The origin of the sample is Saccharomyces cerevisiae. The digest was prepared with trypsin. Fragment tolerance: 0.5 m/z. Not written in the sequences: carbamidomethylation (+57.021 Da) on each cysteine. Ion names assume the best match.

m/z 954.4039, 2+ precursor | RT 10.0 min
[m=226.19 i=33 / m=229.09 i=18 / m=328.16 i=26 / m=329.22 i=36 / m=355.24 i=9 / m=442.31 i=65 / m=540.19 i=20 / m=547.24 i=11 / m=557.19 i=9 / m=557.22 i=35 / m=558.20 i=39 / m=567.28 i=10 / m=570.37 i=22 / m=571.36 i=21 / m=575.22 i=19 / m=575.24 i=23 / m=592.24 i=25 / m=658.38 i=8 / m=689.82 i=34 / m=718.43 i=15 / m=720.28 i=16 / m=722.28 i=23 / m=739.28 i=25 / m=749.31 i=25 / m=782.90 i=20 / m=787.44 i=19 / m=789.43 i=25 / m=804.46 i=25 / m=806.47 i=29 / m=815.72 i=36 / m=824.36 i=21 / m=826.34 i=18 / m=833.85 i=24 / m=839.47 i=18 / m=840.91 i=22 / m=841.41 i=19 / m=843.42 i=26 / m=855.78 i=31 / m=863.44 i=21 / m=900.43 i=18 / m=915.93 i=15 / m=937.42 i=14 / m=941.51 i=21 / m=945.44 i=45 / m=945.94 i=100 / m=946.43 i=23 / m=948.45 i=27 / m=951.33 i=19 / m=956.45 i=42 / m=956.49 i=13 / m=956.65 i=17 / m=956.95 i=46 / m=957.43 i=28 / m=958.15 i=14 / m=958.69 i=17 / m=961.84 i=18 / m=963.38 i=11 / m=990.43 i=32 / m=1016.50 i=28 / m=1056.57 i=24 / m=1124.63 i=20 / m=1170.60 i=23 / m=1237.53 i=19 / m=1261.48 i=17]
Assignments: 226.19 -> y(2)-H2O, 328.16 -> b(3)-NH3 or y(3)-NH3, 442.31 -> y(4), 547.24 -> a(5), 557.22 -> b(5)-H2O, 558.20 -> b(5)-NH3, 570.37 -> y(5), 575.24 -> b(5), 720.28 -> b(6)-H2O, 787.44 -> y(7)-NH3, 804.46 -> y(7), 941.51 -> y(8), 945.44 -> precursor-H2O^2+, 1170.60 -> y(10)
Sequences that fit:
1) NDDTEYDNHSFQPTPK (80%)
2) other (20%)